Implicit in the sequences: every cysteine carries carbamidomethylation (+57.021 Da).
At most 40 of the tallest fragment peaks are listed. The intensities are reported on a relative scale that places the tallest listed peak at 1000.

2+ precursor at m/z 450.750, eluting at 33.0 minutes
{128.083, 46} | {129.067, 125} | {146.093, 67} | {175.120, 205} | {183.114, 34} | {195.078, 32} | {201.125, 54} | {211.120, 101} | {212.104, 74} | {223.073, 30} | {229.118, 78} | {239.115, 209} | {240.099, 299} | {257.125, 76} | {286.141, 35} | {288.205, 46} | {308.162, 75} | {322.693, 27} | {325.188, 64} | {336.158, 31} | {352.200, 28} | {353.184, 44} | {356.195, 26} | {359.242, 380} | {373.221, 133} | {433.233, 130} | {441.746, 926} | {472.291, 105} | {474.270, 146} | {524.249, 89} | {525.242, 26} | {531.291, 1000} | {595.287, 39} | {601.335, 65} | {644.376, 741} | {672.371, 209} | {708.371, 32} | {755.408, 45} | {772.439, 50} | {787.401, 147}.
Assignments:
| m/z | ion |
|---|---|
| 175.12 | y1 |
| 288.21 | y2 |
| 359.24 | y3 |
| 474.27 | y4 |
| 531.29 | y5 |
| 644.38 | y6 |
| 322.69 | y6²⁺ |
| 772.44 | y7 |
| 257.13 | b2 |
| 755.41 | y7-NH3 |
| 239.12 | b2-H2O |
| 240.10 | b2-NH3 |
| 352.20 | b3-H2O |
| 353.18 | b3-NH3 |
| 524.25 | b5-H2O |
| 595.29 | b6-H2O |
| 708.37 | b7-H2O |
| 441.75 | parent-H2O²⁺ |
| 286.14 | int(IGD) |
Putative IDs:
* QQIGDAIR	0.99
Modified residues: none
Molecular formula: C37H65N13O13
Explained intensity: 73%
Source protein: Serine/threonine-protein kinase PLK2 (PLK2, Q9NYY3)
Location: 439-446
Species: Homo sapiens
Observed mass: 899.485 Da
Residues the ladder does not order: none

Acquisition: Sample source (organism): Homo sapiens. Digestion: trypsin. The spectra were recorded with HCD fragmentation.